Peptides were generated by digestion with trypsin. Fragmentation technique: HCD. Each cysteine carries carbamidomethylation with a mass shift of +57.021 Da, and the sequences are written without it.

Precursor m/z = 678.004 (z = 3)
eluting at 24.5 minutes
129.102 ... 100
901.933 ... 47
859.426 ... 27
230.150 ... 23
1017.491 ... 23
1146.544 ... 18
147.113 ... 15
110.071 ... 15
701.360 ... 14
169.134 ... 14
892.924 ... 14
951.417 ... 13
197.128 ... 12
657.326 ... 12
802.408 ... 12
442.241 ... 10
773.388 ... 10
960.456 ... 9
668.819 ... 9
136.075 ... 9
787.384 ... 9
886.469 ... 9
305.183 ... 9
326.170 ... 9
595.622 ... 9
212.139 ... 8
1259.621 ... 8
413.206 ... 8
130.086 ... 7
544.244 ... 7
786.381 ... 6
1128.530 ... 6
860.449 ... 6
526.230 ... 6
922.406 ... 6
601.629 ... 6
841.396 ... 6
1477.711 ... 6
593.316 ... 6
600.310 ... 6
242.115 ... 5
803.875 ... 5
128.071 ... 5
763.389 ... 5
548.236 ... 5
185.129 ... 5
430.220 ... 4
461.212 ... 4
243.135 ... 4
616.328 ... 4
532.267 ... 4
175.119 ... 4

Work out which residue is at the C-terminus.
Residue: lysine (K).

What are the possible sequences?
TKPVESMLEGTGTTSAHGTK - secure

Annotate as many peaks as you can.
mz,ion
110.07,imm(H)
129.10,y1-H2O+
130.09,y1-NH3+
147.11,y1+
169.13,int. PV-CO
197.13,int. PV
212.14,b2-H2O+
230.15,b2+
243.14,int. LE
305.18,y3+
326.17,int. PVE
413.21,int. PVES
430.22,y9++
442.24,y4+
544.24,int. PVESM
600.31,y6+
601.63,y18+++
657.33,b13-H2O++
701.36,y7+
773.39,b7+
787.38,b16-NH3++
802.41,y8+
803.88,y16++
859.43,y9+
886.47,b8+
892.92,b18++
901.93,y18++
1017.49,y11+
1128.53,y12-H2O+
1146.54,y12+
1259.62,y13+
1477.71,y15+